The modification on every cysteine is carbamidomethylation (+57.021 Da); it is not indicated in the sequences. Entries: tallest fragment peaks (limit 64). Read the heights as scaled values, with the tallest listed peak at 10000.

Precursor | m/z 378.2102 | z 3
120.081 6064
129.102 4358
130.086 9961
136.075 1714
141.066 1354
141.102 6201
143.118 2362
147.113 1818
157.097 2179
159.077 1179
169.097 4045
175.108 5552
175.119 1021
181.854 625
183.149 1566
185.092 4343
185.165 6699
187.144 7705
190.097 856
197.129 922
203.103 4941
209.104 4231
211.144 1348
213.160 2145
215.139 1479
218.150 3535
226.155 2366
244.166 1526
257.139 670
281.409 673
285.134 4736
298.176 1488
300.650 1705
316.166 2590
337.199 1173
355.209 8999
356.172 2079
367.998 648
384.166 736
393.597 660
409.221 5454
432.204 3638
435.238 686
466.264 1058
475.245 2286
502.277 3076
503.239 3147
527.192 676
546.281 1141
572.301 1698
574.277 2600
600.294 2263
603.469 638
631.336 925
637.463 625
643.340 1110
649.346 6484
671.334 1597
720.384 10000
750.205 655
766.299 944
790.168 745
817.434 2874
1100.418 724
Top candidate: TTLPAFFHAK
Confidence in the match: 0.99
Modifications: none
Chemical formula: C55H81N13O13
Intensity explained: 75%
Protein match: Thioredoxin-related transmembrane protein 4 (TMX4, Q9H1E5)
Position in protein: 106-115
Measured neutral mass: 1131.609 Da
Order not shown by the fragments: none
Matched peaks: 720.384: y6; 130.086: y1-NH3; 355.209: y3; 187.144: int TL-CO; 649.346: y5; 141.102: int PA-CO; 120.081: Imm-F; 175.108: a2; 409.221: y7++; 203.103: b2; 285.134: int FH; 129.102: y1-H2O; 185.092: b2-H2O; 209.104: int HA; 169.097: int PA; 432.204: int FFH; 218.150: y2; 503.239: int AFFH; 502.277: y4; 817.434: y7; 316.166: int PAF; 600.294: int PAFFH; 356.172: int FHA; 147.113: y1; 671.334: int PAFFHA; 183.149: int LP-CO; 298.176: b3-H2O; 215.139: int TL; 211.144: int LP; 337.199: y3-H2O; 466.264: b5-H2O; 197.129: int TL-H2O; 257.139: int FH-CO

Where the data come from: Taxon: Homo sapiens. Sample details: clinical group: histologically normal; time: adult; material: monocytes; extract: basic reversed-phase peptide fractionation; method: basic reversed-phase fractionation, LTQ Orbitrap Elite; fraction: 03. For these spectra the fragmentation method was HCD.